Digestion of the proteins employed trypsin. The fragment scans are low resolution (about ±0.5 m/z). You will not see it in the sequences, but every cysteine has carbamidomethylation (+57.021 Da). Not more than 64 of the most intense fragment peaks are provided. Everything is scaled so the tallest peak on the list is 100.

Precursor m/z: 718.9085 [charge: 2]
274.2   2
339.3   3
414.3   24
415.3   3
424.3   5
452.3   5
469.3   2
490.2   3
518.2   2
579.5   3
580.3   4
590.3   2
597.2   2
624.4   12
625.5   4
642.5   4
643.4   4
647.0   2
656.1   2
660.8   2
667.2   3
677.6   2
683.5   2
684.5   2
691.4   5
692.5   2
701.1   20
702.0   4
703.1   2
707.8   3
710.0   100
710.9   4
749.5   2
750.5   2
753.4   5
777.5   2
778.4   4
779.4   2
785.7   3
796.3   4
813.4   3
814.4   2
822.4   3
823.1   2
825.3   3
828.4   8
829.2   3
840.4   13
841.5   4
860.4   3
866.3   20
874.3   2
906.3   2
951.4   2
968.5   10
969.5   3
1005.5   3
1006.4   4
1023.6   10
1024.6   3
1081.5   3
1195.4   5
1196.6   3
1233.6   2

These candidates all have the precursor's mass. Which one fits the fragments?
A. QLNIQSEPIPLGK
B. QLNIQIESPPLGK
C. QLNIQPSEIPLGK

Candidate A: QLNIQSEPIPLGK. Count the b and y ions that match: 13 for A, 10 for B and 10 for C.

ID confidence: confident
Explained peaks:
- 339.3: b3-NH3
- 414.3: y4
- 415.3: y4 iso1
- 452.3: b4-NH3
- 469.3: b4
- 580.3: b5-NH3
- 597.2: b5
- 624.4: y6
- 625.5: y6 iso1
- 667.2: b6-NH3
- 710.0: precursor-H2O²⁺
- 753.4: y7
- 796.3: b7-NH3
- 813.4: b7
- 822.4: y8-H2O
- 840.4: y8
- 841.5: y8 iso1
- 951.4: y9-NH3
- 968.5: y9
- 969.5: y9 iso1
- 1005.5: b9-H2O
- 1006.4: b9-NH3
- 1023.6: b9
- 1024.6: b9 iso1
- 1081.5: y10
- 1233.6: b11